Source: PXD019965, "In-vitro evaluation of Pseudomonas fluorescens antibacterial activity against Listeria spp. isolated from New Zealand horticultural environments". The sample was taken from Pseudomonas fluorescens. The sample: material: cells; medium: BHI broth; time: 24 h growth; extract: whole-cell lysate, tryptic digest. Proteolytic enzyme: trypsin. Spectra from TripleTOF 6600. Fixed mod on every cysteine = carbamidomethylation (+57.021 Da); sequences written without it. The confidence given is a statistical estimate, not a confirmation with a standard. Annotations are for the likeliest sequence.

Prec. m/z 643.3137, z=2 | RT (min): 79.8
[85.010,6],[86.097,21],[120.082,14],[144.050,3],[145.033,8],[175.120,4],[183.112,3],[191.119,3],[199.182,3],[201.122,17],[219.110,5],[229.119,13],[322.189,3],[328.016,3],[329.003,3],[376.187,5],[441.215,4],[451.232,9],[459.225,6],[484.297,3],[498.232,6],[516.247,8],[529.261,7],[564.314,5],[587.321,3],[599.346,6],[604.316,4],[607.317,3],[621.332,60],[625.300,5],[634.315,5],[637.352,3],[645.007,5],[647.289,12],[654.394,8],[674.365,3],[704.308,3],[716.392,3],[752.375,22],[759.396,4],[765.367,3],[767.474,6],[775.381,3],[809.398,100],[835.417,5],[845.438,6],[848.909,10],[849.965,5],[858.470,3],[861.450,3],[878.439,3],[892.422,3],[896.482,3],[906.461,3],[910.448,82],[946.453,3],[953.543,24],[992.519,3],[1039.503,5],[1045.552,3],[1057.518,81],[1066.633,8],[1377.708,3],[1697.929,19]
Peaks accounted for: y(1) = 175.120, y(2) = 322.189, y(3) = 451.232, y(4) = 564.314, y(5) = 621.332, y(6) = 752.375, y(7) = 809.398, y(8) = 910.448, y(9) = 1057.518, y(9)(2+) = 529.261, b(2) = 229.119, b(3) = 376.187, b(8) = 835.417, y(5)-NH3 = 604.316, y(8)-H2O = 892.422, y(9)-H2O = 1039.503, b(4)-H2O = 459.225, b(5)-H2O = 516.247, b(6)-H2O = 647.289, b(7)-H2O = 704.308, a(2) = 201.122, prec-H2O(2+) = 634.315, L/I immonium = 86.097, F immonium = 120.082
Best candidate: EVFTGMGIEFR (99%)
Modified residues: none | Formula: C58H88N14O17S | Theoretical neutral mass: 1284.6173 Da | Mass error: -3.4 ppm | Share of listed intensity explained: 71% | Bonds covered: 9 of 10 | Order not fixed by the main ion series: E1-V2